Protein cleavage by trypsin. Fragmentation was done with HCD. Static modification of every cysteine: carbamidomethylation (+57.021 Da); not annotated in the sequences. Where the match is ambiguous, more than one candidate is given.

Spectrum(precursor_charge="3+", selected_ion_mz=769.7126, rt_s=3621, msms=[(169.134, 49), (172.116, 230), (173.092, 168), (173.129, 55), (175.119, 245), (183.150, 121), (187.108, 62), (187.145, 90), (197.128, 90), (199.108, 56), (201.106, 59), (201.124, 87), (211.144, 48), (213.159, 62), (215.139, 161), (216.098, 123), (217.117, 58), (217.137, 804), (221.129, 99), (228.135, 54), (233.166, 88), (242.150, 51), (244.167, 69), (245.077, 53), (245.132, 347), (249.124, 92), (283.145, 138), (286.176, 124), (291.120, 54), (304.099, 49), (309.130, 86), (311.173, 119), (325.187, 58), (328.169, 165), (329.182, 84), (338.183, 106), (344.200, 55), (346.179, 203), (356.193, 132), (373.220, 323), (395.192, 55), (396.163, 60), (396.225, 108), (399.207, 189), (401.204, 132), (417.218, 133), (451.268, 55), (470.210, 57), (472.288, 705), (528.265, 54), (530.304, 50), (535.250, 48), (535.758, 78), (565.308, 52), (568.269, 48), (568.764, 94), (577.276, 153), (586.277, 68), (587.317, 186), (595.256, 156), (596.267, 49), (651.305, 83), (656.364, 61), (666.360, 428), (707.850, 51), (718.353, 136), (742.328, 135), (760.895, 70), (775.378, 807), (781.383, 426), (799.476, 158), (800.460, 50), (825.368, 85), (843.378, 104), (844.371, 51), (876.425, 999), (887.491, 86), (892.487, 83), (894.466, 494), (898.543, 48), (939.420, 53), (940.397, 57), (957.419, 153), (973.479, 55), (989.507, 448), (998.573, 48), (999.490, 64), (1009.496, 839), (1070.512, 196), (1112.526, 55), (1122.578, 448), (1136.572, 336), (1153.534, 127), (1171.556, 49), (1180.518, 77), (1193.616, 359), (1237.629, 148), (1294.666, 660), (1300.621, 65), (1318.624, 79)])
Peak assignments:
| m/z | ion |
|---|---|
| 175.119 | y1 |
| 373.220 | y3 |
| 472.288 | y4 |
| 587.317 | y5 |
| 718.353 | y6 |
| 775.378 | y7 |
| 876.425 | y8 |
| 989.507 | y9 |
| 1136.572 | y10 |
| 1237.629 | y11 |
| 309.130 | b3 |
| 396.163 | b4 |
| 595.256 | b6 |
| 742.328 | b7 |
| 843.378 | b8 |
| 957.419 | b9 |
| 1070.512 | b10 |
| 535.758 | b10 2+ |
| 1171.556 | b11 |
| 586.277 | b11 2+ |
| 1318.624 | b12 |
| 356.193 | y3-NH3 |
| 228.135 | y4-NH3 2+ |
| 291.120 | b3-H2O |
| 825.368 | b8-H2O |
| 939.420 | b9-H2O |
| 940.397 | b9-NH3 |
| 470.210 | b9-H2O 2+ |
| 1153.534 | b11-H2O |
| 577.276 | b11-H2O 2+ |
| 1300.621 | b12-H2O |
| 651.305 | b12-NH3 2+ |
| 707.850 | b13-NH3 2+ |
| 304.099 | internal GMD |
| 311.173 | internal TNL-H2O |
| 329.182 | internal TNL |
Suggested sequence: GNHSAQFTNLTFITGMDVPTR [high]
Intensity explained: 41%
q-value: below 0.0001
Observed mass: 2306.116 Da
Order not fixed by the main ion series: G1-H3, A5-Q6, P19-T20